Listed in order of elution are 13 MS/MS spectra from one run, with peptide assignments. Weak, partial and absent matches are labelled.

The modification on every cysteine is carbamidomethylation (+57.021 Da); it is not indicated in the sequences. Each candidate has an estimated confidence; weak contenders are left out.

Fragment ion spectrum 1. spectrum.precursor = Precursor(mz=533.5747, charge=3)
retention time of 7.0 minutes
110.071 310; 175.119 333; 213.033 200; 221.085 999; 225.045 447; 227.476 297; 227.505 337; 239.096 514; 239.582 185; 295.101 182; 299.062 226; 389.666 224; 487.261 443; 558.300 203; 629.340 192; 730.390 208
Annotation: nothing assigned
Candidates, best first: no reliable match
Neutral mass: 1597.702 Da

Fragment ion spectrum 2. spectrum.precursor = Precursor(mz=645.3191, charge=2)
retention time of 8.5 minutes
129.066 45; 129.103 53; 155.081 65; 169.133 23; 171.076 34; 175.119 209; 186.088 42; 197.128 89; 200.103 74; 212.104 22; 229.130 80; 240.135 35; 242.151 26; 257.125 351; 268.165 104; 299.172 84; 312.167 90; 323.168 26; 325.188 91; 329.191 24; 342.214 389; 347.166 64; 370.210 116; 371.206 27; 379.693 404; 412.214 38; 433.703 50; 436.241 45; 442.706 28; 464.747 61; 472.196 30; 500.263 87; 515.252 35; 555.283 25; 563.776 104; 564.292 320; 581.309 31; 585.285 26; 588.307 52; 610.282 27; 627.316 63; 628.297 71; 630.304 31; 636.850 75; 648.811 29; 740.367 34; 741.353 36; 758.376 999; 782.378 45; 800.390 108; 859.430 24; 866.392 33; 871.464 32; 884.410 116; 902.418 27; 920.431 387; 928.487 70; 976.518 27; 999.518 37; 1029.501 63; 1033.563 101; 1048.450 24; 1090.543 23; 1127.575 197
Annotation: nothing assigned
Candidates, best first: not identified
Neutral mass: 1288.624 Da

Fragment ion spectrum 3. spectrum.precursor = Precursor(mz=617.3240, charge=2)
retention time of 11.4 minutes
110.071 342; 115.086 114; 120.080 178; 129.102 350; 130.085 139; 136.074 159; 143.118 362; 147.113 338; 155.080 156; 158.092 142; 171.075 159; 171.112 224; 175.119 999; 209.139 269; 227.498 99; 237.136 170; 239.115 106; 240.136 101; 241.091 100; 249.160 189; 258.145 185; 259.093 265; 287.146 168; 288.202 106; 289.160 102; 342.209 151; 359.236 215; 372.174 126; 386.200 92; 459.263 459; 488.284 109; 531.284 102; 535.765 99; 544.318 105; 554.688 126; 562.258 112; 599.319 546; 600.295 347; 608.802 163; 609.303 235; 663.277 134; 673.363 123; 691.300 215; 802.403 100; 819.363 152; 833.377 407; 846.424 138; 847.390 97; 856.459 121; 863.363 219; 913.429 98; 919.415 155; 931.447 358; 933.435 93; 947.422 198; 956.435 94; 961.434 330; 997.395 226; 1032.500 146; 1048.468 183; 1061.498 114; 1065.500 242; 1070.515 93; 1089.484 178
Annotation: nothing assigned
Candidates, best first: unidentified
Neutral mass: 1232.633 Da
Several fragments fit a peptide of similar m/z: FREEEQQLR (2+), giving 175.119 = y1, 288.202 = y2, 544.318 = y4, 562.258 = b4, 673.363 = y5, 691.300 = b5, 802.403 = y6, 819.363 = b6, 931.447 = y7, 947.422 = b7

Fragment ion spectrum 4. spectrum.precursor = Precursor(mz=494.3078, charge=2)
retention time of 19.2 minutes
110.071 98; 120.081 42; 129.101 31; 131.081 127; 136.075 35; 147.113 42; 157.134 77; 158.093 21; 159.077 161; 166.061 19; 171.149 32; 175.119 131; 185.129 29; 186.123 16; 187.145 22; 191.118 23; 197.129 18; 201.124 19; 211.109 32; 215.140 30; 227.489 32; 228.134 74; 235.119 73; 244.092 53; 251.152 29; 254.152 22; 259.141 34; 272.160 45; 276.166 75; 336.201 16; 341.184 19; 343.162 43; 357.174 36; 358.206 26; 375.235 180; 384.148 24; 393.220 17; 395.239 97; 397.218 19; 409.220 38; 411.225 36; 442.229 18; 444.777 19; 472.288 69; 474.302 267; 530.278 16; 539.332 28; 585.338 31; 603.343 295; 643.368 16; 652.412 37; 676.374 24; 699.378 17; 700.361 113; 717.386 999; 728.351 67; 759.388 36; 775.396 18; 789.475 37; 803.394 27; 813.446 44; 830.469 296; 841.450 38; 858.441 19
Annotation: nothing assigned
Candidates, best first: unidentified
Neutral mass: 986.601 Da
Several fragments fit a peptide of similar m/z: SAINEVVTR (2+), giving 159.077 = b2, 175.119 = y1, 272.160 = b3, 276.166 = y2, 375.235 = y3, 474.302 = y4, 603.343 = y5, 717.386 = y6, 830.469 = y7

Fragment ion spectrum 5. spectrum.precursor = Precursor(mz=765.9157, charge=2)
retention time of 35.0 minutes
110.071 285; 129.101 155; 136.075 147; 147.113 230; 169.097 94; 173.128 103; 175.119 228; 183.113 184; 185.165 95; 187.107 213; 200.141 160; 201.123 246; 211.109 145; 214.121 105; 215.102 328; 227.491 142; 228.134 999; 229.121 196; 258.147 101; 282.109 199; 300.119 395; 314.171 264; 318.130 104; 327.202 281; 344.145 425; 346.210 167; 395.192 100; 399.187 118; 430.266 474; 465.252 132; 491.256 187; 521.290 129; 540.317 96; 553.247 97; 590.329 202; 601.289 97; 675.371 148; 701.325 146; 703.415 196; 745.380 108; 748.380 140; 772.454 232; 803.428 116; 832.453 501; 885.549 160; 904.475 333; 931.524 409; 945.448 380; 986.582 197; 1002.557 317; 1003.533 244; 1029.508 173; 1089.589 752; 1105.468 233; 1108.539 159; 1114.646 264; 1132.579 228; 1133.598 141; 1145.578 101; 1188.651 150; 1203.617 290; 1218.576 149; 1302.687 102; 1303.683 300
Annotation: 147.113 = y1 +K, 430.266 = y4 +PSV, 772.454 = y7 +TLQ, 885.549 = y8 +L, 986.582 = y9 +T, 1114.646 = y10 +Q, 318.130 = b3 +DTT, 129.101 = y1-H2O, 540.317 = y5-H2O, 300.119 = b3-H2O, 399.187 = b4-H2O
Candidates, best first:
1. DTTVQTLTLQPSVK: 0.90
Monoisotopic mass: 1529.8301 Da; Neutral mass: 1529.817 Da
Likely interfering peptide: LNVAEVTQSEIAQK (2+), giving 228.134 = b2, 327.202 = b3, 346.210 = y3, 675.371 = y6, 803.428 = y7, 904.475 = y8, 1132.579 = y10, 1203.617 = y11, 1302.687 = y12

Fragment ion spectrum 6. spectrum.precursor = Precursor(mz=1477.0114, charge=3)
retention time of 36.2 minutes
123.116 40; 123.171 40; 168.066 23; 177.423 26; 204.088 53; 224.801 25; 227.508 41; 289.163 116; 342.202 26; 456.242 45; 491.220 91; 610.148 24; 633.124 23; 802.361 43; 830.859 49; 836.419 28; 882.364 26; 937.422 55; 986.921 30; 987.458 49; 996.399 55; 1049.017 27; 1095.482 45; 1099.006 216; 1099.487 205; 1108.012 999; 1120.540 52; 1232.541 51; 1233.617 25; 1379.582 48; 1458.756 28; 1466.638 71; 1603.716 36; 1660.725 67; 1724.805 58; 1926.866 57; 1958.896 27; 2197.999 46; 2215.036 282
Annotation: nothing assigned
Candidates, best first: unidentified
Neutral mass: 4428.012 Da

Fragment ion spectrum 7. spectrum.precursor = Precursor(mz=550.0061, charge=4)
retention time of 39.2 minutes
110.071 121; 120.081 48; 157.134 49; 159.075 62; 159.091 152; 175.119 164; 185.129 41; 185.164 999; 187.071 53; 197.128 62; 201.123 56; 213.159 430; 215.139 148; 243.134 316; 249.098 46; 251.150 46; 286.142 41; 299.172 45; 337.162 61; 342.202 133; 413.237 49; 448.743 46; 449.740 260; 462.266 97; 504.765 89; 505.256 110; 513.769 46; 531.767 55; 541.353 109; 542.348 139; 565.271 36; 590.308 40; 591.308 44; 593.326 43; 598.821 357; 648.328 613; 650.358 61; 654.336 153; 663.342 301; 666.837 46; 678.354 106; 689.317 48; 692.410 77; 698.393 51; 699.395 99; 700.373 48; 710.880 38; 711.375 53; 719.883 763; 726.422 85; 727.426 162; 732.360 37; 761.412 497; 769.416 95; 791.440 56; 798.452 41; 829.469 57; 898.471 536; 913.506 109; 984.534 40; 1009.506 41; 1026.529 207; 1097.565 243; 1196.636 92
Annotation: nothing assigned
Candidates, best first: no confident match
Neutral mass: 2195.995 Da
Several fragments fit a peptide of similar m/z: LVLEVAQHLGESTVR (3+), giving 175.119 = y1, 213.159 = b2, 462.266 = y4, 591.308 = y5, 648.328 = y6, 761.412 = y7, 898.471 = y8, 1026.529 = y9, 1097.565 = y10, 1196.636 = y11

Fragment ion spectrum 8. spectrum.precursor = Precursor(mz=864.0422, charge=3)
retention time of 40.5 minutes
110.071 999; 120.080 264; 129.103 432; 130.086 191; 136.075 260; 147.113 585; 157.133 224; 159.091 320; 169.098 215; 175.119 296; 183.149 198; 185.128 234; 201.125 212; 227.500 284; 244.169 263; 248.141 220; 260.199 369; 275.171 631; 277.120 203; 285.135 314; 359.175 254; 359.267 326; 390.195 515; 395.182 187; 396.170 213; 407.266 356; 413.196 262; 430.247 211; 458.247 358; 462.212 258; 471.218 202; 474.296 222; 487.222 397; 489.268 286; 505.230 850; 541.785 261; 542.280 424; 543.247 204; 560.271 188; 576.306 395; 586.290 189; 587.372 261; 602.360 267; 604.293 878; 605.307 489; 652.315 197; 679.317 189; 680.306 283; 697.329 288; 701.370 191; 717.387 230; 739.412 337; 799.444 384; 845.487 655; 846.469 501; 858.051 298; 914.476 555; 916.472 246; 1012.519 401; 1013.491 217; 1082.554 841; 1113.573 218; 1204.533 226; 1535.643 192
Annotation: nothing assigned
Candidates, best first: no confident match
Neutral mass: 2589.105 Da

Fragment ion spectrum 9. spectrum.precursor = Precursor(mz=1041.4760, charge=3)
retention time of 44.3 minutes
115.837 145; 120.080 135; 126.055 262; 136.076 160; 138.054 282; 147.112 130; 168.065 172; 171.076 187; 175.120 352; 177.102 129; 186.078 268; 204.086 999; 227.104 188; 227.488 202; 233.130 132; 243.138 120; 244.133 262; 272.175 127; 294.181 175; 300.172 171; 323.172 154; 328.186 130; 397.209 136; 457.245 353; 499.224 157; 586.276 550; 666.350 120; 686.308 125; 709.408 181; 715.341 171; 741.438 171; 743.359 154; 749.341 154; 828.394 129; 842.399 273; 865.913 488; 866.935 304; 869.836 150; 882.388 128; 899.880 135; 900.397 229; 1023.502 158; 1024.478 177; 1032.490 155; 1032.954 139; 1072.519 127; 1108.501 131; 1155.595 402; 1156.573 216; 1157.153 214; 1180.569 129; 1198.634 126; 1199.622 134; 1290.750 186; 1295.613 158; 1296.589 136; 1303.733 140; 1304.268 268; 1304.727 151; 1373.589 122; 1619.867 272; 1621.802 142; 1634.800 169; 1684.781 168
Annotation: nothing assigned
Candidates, best first: unknown
Neutral mass: 3121.406 Da

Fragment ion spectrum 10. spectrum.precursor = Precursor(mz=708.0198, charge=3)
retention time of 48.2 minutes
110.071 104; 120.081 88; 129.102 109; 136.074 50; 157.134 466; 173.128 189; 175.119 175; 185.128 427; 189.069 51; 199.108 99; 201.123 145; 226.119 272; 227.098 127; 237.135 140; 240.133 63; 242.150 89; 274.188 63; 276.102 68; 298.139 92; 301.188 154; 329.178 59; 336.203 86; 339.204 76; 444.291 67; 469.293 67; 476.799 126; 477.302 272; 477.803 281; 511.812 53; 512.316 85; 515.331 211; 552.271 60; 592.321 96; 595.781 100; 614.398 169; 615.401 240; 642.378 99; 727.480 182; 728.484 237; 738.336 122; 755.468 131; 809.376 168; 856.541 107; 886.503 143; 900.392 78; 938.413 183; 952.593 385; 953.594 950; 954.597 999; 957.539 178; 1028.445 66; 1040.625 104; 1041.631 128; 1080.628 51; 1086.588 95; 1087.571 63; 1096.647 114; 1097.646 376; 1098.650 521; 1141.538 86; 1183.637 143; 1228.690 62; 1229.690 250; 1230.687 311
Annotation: nothing assigned
Candidates, best first: no reliable match
Neutral mass: 2121.038 Da

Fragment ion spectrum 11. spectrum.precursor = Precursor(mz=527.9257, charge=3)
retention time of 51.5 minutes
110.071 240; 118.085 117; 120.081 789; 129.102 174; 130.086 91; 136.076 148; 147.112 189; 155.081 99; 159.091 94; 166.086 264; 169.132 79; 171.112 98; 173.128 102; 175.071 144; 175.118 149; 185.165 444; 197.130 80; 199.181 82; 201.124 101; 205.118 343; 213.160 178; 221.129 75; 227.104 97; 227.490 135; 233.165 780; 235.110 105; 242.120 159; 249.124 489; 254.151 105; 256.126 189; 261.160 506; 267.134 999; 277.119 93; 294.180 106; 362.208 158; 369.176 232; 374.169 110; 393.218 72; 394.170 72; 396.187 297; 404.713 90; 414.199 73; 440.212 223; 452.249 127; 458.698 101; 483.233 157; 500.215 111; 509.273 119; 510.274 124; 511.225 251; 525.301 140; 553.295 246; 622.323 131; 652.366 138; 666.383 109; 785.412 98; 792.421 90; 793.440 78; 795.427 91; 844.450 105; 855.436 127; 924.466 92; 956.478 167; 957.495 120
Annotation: nothing assigned
Candidates, best first: no peptide assigned
Neutral mass: 1580.755 Da

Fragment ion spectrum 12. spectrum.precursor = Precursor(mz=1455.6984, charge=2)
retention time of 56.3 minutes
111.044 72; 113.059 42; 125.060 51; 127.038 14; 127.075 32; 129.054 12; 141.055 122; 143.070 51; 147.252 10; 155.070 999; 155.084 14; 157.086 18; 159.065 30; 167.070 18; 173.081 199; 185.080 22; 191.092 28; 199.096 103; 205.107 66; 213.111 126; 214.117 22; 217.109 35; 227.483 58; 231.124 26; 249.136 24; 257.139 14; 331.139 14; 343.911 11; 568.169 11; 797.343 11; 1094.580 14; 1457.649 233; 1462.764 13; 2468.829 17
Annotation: nothing assigned
Candidates, best first: not identified
Neutral mass: 2909.382 Da

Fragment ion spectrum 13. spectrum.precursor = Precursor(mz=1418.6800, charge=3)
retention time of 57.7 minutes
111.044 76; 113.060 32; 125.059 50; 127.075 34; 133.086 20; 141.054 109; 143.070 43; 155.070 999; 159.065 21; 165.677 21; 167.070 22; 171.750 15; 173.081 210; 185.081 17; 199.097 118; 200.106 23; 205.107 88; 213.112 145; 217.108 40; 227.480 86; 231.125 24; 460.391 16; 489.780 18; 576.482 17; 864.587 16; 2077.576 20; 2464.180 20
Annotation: nothing assigned
Candidates, best first: unknown
Neutral mass: 4253.018 Da

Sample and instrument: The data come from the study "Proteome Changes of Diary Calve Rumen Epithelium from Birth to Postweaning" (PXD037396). Sample organism: Bos taurus. Sample details: strain: Holstein; material: rumen epithelium. The proteins underwent trypsin digestion. How were the spectra acquired? On Q Exactive HF, using HCD.